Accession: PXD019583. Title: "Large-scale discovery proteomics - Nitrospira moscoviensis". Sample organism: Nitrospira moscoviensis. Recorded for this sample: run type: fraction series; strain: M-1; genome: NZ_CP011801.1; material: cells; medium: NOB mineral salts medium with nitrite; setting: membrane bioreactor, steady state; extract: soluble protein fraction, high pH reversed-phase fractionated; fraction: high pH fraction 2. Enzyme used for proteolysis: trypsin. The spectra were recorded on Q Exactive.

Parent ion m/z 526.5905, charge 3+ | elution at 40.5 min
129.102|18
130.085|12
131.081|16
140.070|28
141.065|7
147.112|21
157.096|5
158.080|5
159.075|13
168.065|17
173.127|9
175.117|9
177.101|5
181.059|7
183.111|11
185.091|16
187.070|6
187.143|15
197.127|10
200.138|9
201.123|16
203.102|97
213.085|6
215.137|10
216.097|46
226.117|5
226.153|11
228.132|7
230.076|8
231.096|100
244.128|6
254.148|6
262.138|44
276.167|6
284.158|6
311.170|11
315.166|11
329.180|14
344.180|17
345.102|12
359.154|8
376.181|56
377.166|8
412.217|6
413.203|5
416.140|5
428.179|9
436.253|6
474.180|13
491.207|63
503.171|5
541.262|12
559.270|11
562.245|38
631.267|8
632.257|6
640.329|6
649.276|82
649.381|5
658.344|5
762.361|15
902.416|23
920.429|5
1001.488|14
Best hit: TEISQVGTISANN[+0.9840]DK (low) / TEISQVGTISAN[+0.9840]NDK (low)
Precursor neutral mass: 1576.750 Da
Fragment annotation for the first candidate:
m/z 129.102: y1-H2O
m/z 130.085: y1-NH3
m/z 131.081: internal GT-CO
m/z 141.065: internal GT-H2O
m/z 147.112: y1
m/z 157.096: internal VG
m/z 159.075: internal GT
m/z 173.127: internal IS-CO
m/z 183.111: internal IS-H2O
m/z 187.143: internal TI-CO
m/z 197.127: internal TI-H2O
m/z 200.138: internal QV-CO
m/z 201.123: internal IS
m/z 203.102: a2
m/z 213.085: b2-H2O
m/z 215.137: internal TI
m/z 216.097: internal SQ
m/z 228.132: internal QV
m/z 230.076: internal NN[+0.9840]
m/z 231.096: b2
m/z 244.128: y2-H2O
m/z 262.138: y2
m/z 311.170: internal ISQ-H2O
m/z 315.166: internal SQV
m/z 329.180: internal ISQ
m/z 344.180: b3
m/z 345.102: internal NN[+0.9840]D
m/z 359.154: y3-H2O
m/z 377.166: y3
m/z 413.203: b4-H2O
m/z 416.140: internal ANN[+0.9840]D
m/z 474.180: y4-NH3
m/z 491.207: y4
m/z 541.262: b5-H2O
m/z 559.270: b5
m/z 562.245: y5
m/z 631.267: y6-H2O
m/z 640.329: b6-H2O
m/z 649.276: y6
m/z 658.344: b6
m/z 762.361: y7
m/z 902.416: y9-H2O
m/z 920.429: y9
m/z 1001.488: y10-H2O